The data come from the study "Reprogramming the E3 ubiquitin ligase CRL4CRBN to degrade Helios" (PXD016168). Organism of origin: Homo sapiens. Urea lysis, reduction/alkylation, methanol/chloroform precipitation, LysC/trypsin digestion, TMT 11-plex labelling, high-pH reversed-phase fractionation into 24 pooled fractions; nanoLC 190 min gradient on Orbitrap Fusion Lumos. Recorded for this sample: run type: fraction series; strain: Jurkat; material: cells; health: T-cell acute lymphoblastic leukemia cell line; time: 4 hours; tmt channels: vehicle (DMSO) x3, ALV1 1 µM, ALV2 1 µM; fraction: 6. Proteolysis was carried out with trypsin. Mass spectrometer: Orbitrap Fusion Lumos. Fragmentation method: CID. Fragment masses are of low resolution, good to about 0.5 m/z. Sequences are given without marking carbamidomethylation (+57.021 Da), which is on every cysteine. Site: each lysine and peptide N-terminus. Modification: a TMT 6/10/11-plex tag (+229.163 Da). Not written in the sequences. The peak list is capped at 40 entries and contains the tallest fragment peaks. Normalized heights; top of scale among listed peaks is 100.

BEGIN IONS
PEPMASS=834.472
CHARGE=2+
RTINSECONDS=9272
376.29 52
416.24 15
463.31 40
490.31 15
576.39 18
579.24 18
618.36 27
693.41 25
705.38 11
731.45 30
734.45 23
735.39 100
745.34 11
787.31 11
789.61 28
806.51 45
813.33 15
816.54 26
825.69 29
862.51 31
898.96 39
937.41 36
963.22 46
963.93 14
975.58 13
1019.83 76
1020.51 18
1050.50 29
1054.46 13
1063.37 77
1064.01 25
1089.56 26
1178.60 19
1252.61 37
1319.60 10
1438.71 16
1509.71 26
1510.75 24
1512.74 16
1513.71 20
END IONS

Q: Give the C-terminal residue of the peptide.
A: Lysine, written K.

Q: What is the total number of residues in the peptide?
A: Its length is 9 residues.

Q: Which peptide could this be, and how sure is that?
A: WYNLMIQNK 99%

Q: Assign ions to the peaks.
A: 376.29 -> y1 | 806.51 -> b4 | 1252.61 -> y8 | 937.41 -> b5 | 862.51 -> y5 | 731.45 -> y4 | 1050.50 -> b6 | 825.69 -> parent-H2O^2 | 618.36 -> y3 | 1089.56 -> y7 | 693.41 -> b3 | 1178.60 -> b7 | 579.24 -> b2 | 416.24 -> b1 | 490.31 -> y2 | 975.58 -> y6